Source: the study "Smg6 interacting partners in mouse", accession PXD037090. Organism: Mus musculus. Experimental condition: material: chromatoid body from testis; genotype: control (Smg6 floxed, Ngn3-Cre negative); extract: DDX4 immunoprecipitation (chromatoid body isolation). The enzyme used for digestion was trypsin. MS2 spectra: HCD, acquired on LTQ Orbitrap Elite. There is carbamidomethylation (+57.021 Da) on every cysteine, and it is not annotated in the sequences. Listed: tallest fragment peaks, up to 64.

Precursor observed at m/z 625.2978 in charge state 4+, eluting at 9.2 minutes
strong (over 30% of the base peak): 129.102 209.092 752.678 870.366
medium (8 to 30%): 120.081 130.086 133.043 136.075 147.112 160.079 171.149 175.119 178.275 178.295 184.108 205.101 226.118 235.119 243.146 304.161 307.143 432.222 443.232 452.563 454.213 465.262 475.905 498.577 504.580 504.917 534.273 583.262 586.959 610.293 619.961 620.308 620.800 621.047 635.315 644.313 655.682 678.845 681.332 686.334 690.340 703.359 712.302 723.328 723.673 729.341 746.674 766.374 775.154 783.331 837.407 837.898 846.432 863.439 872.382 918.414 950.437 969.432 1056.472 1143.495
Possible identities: {"NKAEGVKEHAGPHSSVSAEEFCK": "99%"}
Precursor error: -1.4 ppm
Bond coverage: 13 of 22
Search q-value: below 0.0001
Protein match: Probable helicase senataxin (Setx, A2AKX3)
Position in protein: 1123-1145
Organism: Mus musculus
Observed mass: 2497.162 Da
Peak identities:
mz,ion
120.081,immonium F
129.102,y1-H2O+
130.086,y1-NH3+
133.043,immonium C(cam)
147.112,y1+
226.118,b2-NH3+
243.146,b2+
307.143,y2+
443.232,b4+
452.563,b13+++
454.213,y3+
583.262,y4+
620.800,p-H2O++++
621.047,p-NH3++++
712.302,y5+
752.678,y21+++
783.331,y6+
870.366,y7+
950.437,y17++
969.432,y8+
1056.472,y9+
1143.495,y10+